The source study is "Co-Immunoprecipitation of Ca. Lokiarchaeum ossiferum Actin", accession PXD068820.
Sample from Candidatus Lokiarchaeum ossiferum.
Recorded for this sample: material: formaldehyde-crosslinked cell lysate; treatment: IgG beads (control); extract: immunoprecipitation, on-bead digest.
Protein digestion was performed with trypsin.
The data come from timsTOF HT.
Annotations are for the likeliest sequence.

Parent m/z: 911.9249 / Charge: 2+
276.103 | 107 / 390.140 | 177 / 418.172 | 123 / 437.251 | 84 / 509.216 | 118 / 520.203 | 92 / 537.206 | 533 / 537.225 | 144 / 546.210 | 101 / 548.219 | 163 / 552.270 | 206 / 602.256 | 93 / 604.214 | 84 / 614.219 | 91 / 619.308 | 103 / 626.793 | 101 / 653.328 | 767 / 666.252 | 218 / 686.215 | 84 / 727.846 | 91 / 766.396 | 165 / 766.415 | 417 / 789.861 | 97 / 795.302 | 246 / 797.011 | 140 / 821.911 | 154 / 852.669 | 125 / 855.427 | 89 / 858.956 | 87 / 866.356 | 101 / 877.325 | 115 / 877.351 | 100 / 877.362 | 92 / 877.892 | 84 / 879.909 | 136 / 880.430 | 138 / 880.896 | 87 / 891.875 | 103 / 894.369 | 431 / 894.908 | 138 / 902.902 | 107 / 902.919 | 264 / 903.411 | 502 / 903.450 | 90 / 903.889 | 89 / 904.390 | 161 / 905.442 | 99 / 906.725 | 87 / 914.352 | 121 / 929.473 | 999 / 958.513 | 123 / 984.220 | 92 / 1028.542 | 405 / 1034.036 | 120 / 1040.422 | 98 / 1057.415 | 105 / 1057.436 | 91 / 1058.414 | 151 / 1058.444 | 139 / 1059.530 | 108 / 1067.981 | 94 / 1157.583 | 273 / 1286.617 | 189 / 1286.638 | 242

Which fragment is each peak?
437.25 y3 +YVR
552.27 y4 +D
653.33 y5 +T
766.42 y6 +L
929.47 y7 +Y
1028.54 y8 +V
1157.58 y9 +E
1286.62 y10 +E
276.10 b2 +M[Oxidation]Q
390.14 b3 +N
537.21 b4 +F
666.25 b5 +E
795.30 b6 +E
894.37 b7 +V
1057.44 b8 +Y
602.26 b5-64
877.35 b7-17
1040.42 b8-17
509.22 a4
902.92 precursor-18^2
903.41 precursor-17^2
520.20 internal NFEE

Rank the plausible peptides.
1. M[Oxidation]QNFEEVYLTDYVR (99%)